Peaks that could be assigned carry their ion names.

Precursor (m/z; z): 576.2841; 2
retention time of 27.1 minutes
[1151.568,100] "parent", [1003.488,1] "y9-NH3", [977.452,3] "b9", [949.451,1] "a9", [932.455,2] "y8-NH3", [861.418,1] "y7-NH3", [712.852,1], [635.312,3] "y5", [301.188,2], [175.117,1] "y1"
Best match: MAASRPYAER
Reliability: 60%
Not ruled out: none found
Observed mass: 1150.554 Da

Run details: The biological source of the sample is Pseudomonas fluorescens. The sample: material: cells; medium: BHI broth; time: 24 h growth; extract: whole-cell lysate, tryptic digest. The proteins were cleaved with trypsin. Mass spectrometer used: TripleTOF 6600.